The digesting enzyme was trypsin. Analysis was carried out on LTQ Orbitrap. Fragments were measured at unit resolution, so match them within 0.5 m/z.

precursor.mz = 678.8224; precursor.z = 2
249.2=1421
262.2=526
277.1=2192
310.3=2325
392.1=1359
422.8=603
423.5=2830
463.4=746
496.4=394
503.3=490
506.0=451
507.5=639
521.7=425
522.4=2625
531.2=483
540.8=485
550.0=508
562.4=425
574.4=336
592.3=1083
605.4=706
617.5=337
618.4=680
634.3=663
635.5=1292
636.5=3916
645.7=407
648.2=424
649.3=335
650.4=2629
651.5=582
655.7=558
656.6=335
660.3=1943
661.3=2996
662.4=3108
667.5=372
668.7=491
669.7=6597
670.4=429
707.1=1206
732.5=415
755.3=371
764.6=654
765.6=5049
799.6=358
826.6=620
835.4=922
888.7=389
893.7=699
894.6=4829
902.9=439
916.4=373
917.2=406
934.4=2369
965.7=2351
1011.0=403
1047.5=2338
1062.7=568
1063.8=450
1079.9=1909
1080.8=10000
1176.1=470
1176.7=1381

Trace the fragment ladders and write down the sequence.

In neutral form, the 2+ precursor at m/z 678.8224 has a mass of 1355.630 Da.

y series, read from the C-terminus, beginning at water plus a proton (19.018):
y2 310.3: +291.3 = a gap, perhaps C(+57.02) + M, or K/Q + Y
y3 423.5: +113.2 = L/I
y4 522.4: +98.9 = V
y5 650.4: +128.0 = K/Q
y6 765.6: +115.2 = D
y7 894.6: +129.0 = E
y8 965.7: +71.1 = A
y9 1080.8: +115.1 = D
Delta (MH+ - last y): 275.8 = a gap, perhaps E + F, or E + M(+15.99), or L/I + Y

The b series goes from the N-terminus, and its starting value is a proton (1.007):
b2 277.1: +276.1 = a gap, perhaps E + F, or E + M(+15.99), or L/I + Y
b3 392.1: +115.0 = D
b4 463.4: +71.3 = A
b5 592.3: +128.9 = E
b6 707.1: +114.8 = D
b7 835.4: +128.3 = K/Q
b8 934.4: +99.0 = V
b9 1047.5: +113.1 = L/I
b10 1176.7: +129.2 = E
Step from the final b ion to the whole peptide (MH+ - H2O): 161.9 = residues not identified by this step

That gives [276.1 Da]DAED(K/Q)VLE[161.9 Da]; these steps do not settle the rest. L is written for L/I.

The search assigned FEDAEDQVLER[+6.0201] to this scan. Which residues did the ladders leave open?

276.1: FE, 276.111 by calculation
161.9: R[+6.0201], 162.121 by calculation
The whole peptide comes to 1355.630 Da, against 1355.630 measured.

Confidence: 99%
Fragment matches: 310.3 [y2 +ER[+6.0201]] | 423.5 [y3 +L] | 522.4 [y4 +V] | 650.4 [y5 +Q] | 765.6 [y6 +D] | 894.6 [y7 +E] | 965.7 [y8 +A] | 1080.8 [y9 +D] | 605.4 [y10(2+) +E] | 277.1 [b2 +FE] | 392.1 [b3 +D] | 463.4 [b4 +A] | 592.3 [b5 +E] | 707.1 [b6 +D] | 835.4 [b7 +Q] | 934.4 [b8 +V] | 1047.5 [b9 +L] | 1176.7 [b10 +E] | 1062.7 [y9-18] | 574.4 [b5-18] | 916.4 [b8-18] | 249.2 [a2] | 669.7 [precursor-18(2+)] | 651.5 [y5 M+1] | 1063.8 [y9-18 M+1]